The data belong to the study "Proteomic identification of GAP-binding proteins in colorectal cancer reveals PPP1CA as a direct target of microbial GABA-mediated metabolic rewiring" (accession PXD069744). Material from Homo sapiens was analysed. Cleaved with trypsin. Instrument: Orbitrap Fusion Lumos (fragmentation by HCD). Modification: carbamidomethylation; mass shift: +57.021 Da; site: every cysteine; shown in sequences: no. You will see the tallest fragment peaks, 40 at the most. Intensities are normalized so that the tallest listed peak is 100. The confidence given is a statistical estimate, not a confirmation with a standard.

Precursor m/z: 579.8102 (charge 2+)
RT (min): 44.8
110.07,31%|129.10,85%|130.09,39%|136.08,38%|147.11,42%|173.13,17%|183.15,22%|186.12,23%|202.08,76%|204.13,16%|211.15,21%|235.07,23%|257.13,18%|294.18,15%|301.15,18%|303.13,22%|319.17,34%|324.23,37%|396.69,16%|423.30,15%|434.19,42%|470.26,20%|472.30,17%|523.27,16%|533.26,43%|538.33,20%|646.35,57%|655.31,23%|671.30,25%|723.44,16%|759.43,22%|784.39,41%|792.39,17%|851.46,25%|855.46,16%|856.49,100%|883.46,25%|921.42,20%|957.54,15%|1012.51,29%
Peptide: SNTPILVDGKD - confident
Molecular formula: C49H83N13O19 | Monoisotopic mass: 1157.5928 Da | Protein: Glucose-6-phosphate isomerase (GPI, P06744) | Protein positions: 107-117 | Protein's organism: Homo sapiens | Peptide ends: one end was not made by the enzyme | Stretches of unproven order: S1-N2, G9-D11
Interpreted peaks: 202.08 b_2 | 301.15 y_3-H2O | 303.13 b_3 | 319.17 y_3 | 324.23 internal-PIL | 423.30 internal-PILV | 434.19 y_4 | 470.26 y_9-H2O^2 | 533.26 y_5 | 538.33 internal-PILVD | 646.35 y_6 | 759.43 y_7 | 856.49 y_8 | 957.54 y_9